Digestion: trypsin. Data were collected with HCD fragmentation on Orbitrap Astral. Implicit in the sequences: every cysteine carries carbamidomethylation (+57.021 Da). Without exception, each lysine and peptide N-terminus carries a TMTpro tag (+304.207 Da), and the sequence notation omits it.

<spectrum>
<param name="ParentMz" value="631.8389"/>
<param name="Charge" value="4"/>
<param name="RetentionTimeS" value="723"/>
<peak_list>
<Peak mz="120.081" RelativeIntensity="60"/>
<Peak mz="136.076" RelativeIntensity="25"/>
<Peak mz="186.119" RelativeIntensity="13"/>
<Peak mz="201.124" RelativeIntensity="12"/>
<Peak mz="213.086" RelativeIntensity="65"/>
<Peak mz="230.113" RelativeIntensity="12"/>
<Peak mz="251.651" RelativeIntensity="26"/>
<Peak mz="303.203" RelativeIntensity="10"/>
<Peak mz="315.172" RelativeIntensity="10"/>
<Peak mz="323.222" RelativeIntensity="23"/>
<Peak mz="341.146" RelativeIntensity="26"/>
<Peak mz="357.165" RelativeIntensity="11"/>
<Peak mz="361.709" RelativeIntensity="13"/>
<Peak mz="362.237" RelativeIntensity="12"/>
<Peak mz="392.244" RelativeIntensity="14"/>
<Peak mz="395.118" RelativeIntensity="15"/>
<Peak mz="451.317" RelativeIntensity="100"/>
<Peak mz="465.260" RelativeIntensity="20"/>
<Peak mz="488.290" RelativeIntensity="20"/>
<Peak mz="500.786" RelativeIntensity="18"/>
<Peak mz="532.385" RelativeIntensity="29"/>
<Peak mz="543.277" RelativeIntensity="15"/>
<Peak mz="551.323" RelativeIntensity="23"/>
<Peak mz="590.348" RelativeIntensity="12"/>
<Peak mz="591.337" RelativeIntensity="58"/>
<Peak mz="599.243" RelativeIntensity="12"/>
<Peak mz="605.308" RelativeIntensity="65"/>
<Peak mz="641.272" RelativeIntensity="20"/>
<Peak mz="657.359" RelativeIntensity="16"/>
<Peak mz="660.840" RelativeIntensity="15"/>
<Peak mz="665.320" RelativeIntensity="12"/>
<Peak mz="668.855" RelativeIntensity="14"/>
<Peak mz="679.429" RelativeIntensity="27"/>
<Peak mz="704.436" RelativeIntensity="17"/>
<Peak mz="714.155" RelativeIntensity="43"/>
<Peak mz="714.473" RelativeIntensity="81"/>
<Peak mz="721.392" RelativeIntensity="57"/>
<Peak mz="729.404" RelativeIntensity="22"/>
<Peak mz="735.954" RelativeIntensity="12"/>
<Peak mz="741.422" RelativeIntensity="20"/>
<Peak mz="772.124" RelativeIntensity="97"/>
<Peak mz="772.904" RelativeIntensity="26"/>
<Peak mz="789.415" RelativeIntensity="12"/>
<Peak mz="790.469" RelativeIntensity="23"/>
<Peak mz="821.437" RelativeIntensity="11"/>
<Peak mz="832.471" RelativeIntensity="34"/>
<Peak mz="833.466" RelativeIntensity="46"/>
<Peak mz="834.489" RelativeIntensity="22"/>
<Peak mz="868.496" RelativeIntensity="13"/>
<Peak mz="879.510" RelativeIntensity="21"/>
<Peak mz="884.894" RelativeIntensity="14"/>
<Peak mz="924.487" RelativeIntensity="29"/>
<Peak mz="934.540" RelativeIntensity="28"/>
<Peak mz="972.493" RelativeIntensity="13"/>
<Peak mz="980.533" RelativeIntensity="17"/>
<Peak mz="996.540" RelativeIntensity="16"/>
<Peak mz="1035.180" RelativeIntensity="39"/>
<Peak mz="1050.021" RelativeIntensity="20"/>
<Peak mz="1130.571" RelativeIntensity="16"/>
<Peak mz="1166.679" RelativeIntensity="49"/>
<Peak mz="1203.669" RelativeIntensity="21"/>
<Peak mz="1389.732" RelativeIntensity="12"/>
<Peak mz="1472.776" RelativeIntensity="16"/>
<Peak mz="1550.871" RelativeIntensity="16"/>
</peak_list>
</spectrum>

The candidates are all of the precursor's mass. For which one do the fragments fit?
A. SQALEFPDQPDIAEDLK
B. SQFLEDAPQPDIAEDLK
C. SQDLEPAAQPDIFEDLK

Answer: A
Matching the b and y ions to the spectrum gives 8 for A, 4 for B and 3 for C.

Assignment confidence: 0.99
Annotation:
mz,ion
451.317,y1 +K
679.429,y3 +DL
879.510,y5 +AE
772.904,y11(2+)
392.244,b1 +S
591.337,b3 +QA
833.466,b5 +LE
980.533,b6 +F
790.469,y4-18
488.290,y6-17(2+)
341.146,internal PDQ
641.272,internal PDIAED
120.081,immonium F